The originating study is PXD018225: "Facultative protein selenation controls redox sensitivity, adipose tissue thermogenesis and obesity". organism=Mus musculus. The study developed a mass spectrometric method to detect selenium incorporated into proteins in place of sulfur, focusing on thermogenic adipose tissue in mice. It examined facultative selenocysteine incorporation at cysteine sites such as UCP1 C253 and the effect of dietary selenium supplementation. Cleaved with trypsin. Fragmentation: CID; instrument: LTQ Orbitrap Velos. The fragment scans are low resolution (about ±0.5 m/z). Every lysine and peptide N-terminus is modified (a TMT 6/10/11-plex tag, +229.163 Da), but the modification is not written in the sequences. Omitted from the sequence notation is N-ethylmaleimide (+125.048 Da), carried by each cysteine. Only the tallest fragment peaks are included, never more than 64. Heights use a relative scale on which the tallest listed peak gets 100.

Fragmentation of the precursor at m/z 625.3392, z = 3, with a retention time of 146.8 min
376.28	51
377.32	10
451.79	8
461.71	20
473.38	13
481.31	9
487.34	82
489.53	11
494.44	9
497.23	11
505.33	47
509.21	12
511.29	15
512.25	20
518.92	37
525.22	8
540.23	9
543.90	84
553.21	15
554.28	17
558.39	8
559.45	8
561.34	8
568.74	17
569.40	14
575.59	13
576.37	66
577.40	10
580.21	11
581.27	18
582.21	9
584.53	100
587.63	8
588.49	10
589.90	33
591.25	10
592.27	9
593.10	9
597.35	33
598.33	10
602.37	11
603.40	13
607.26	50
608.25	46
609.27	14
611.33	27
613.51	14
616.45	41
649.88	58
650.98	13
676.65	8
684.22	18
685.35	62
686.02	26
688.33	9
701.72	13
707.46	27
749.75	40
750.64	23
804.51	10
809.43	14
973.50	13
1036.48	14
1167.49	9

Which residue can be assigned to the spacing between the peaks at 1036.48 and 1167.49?
Delta = 131.01; match: methionine (M) (residue mass 131.04).

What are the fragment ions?
376.28,y1+
505.33,y2+
576.37,y3+
707.46,y4+
607.26,y8++
591.25,b3+
809.43,b5+
461.71,b6++
1036.48,b7+
518.92,b7++
1167.49,b8+
584.53,b8++
649.88,b9++
685.35,b10++
749.75,b11++
558.39,y3-H2O+
377.32,y1+ M+1
577.40,y3+ M+1

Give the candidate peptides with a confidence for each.
VFDAFLNMMAEK
Reliability: firm, 99%
Other candidates: none close

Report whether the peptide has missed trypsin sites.
Missed cleavages: none.

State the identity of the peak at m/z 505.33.
The peak at m/z 505.33 is the ion y2+, which here means the last 2 residues (EK), charge 1+.

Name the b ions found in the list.
b3, b5, b6, b7, b8, b9, b10 and b11.